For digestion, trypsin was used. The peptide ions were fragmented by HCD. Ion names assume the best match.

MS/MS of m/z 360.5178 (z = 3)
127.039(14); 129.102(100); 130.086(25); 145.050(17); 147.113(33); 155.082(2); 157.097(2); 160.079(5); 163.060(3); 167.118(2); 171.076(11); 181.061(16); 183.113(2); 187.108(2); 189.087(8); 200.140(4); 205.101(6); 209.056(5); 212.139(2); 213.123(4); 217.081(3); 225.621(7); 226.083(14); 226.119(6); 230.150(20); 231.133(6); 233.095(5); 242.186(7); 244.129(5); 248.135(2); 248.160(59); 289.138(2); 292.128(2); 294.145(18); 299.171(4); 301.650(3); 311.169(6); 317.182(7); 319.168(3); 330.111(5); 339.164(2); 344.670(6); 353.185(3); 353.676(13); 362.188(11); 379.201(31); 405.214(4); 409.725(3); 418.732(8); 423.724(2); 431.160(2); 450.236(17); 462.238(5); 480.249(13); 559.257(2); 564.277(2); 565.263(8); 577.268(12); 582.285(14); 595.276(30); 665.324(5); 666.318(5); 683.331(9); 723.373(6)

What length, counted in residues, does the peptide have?
Number of residues: 9.

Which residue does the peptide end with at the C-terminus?
Lysine, i.e. K.

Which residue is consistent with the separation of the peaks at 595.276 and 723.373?
That is a gap of 128.097, so it matches lysine (K) (residue mass 128.095).

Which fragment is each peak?
  147.113 y(1)
  248.160 y(2)
  379.201 y(3)
  480.249 y(4)
  595.276 y(5)
  723.373 y(6)
  362.188 y(6)^2+
  418.732 y(7)^2+
  129.102 y(1)-H2O
  130.086 y(1)-NH3
  230.150 y(2)-H2O
  231.133 y(2)-NH3
  462.238 y(4)-H2O
  577.268 y(5)-H2O
  289.138 y(5)-H2O^2+
  353.185 y(6)-H2O^2+
  353.676 y(6)-NH3^2+
  409.725 y(7)-H2O^2+
  226.083 b(2)-H2O
  339.164 b(3)-H2O
  582.285 b(5)-H2O
  683.331 b(6)-H2O
  189.087 DT-CO internal
  205.101 TM-CO internal
  217.081 DT internal
  233.095 TM internal
  242.186 LK internal
  244.129 KD internal

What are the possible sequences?
ENLKDTMTK (confidence 99%)

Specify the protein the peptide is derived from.
CD151 antigen (CD151, P48509), residues 124 to 132.